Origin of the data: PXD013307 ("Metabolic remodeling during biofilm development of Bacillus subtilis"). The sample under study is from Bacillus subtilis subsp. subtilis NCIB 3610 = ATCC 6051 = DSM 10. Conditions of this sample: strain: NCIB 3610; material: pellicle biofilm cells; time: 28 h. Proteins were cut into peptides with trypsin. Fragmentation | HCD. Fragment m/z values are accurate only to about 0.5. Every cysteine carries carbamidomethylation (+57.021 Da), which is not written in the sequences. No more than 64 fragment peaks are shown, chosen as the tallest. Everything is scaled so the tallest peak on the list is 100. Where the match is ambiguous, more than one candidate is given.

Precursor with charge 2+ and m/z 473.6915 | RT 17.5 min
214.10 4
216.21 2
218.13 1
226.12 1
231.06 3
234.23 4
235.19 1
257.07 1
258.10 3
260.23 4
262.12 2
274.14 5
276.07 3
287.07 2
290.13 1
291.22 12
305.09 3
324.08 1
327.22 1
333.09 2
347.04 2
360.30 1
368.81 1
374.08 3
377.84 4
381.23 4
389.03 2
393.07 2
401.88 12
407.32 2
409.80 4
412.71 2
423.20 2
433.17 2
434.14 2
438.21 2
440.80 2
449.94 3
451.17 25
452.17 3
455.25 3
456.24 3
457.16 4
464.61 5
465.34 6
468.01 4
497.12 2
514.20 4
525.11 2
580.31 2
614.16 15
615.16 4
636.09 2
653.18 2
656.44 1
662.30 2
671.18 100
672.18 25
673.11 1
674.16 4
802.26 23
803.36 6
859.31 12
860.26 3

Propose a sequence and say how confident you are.
SGMGYCGSK
Conf.: 0.99

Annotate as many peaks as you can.
* 234.23 = y2
* 258.10 = b3-H2O
* 274.14 = y3-NH3
* 276.07 = b3
* 291.22 = y3
* 305.09 = a4
* 401.88 = y7++
* 433.17 = y4-H2O
* 451.17 = y4
* 452.17 = y4 isotope
* 614.16 = y5
* 615.16 = y5 isotope
* 653.18 = y6-H2O
* 671.18 = y6
* 672.18 = y6 isotope
* 802.26 = y7
* 803.36 = y7 isotope
* 859.31 = y8
* 860.26 = y8 isotope

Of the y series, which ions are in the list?
y2, y3, y4, y5, y6, y7 and y8.

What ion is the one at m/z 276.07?
That's b3 at m/z 276.07, in other words the first 3 residues (SGM), charge 1+.

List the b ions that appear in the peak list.
b3.